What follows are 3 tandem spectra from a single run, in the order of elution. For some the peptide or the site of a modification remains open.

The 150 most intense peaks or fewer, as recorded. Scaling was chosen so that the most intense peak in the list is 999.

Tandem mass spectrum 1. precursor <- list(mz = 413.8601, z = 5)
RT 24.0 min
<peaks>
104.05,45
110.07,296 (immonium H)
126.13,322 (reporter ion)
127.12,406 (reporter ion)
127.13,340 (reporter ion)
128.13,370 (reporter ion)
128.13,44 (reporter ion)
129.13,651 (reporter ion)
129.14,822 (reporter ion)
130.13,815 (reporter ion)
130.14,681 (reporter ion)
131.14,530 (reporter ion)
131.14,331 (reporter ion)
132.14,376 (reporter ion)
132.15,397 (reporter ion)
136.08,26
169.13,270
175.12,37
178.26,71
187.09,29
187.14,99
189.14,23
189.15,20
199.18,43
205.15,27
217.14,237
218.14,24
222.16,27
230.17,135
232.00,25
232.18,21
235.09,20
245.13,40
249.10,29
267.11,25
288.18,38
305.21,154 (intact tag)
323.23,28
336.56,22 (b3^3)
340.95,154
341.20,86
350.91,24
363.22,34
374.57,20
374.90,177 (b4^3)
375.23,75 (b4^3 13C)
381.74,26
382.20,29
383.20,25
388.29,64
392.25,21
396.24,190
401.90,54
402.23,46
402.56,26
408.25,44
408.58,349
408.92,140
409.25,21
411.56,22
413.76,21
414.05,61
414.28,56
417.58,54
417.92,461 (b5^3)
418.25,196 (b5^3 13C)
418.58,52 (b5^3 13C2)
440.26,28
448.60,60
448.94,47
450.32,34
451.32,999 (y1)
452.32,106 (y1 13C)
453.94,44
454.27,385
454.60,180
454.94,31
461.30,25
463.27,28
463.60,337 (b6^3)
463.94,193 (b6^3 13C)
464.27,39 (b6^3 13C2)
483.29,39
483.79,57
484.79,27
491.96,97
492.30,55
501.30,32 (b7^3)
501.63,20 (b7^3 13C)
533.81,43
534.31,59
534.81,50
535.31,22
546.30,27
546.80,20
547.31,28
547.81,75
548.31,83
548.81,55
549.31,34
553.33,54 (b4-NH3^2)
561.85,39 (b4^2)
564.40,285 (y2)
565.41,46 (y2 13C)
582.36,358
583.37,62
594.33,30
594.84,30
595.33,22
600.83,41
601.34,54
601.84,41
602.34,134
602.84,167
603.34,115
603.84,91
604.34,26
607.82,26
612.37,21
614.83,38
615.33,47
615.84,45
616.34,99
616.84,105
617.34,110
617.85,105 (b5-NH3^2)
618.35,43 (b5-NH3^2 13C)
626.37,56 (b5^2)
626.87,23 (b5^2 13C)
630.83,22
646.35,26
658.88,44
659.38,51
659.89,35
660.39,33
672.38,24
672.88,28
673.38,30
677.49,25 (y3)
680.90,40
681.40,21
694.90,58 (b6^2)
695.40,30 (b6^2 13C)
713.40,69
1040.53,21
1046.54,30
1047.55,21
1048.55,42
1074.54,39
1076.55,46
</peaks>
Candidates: {"[TMTpro]-NK[TMTpro]RDEHLLK[TMTpro]": "80%"}

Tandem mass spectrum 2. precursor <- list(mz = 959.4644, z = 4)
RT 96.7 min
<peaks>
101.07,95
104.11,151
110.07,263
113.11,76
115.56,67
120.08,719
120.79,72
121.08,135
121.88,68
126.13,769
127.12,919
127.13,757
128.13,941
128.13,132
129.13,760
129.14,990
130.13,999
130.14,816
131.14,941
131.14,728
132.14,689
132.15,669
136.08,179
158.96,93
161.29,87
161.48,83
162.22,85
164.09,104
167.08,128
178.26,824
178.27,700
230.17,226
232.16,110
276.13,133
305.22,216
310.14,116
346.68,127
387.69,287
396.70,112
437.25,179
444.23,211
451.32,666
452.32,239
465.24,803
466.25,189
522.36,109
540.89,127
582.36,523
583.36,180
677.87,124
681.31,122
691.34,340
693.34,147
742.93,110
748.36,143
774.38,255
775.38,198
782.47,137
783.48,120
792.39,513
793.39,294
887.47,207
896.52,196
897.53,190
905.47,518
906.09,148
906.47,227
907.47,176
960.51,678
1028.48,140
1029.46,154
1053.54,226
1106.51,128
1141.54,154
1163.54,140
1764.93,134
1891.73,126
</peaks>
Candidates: not identified

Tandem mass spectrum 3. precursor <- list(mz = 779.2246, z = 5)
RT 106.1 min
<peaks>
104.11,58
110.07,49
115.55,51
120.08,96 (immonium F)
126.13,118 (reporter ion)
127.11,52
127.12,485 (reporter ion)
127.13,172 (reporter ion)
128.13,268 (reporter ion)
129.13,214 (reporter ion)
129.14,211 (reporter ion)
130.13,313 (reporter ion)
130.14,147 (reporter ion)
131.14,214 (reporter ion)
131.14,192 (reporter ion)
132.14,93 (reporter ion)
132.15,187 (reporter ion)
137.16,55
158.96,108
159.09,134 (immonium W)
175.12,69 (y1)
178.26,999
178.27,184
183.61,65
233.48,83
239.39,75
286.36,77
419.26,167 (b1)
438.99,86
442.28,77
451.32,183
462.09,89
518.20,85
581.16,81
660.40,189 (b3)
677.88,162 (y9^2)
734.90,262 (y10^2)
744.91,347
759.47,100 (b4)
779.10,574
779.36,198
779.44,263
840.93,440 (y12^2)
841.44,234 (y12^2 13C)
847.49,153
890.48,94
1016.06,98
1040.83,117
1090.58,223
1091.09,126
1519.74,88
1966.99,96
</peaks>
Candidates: {"[TMTpro]-NIQVDEANLLTWQGLIVPDNPPYDK[TMTpro]GAFR": "90%"}
Modified residues: a TMTpro tag on the N-terminus and a TMTpro tag on K25
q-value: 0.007
Protein match: Ubiquitin-conjugating enzyme E2 L3 (Ube2l3, P68037)

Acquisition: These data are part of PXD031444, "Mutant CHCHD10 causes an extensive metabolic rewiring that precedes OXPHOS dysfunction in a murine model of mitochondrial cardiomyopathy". The sample derives from Mus musculus. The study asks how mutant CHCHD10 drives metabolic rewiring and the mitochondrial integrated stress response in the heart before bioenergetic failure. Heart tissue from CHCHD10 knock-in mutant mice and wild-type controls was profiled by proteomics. Conditions of this sample: material: heart. The digestion used trypsin. The instrument was Orbitrap Fusion Lumos, and the fragmentation method was HCD.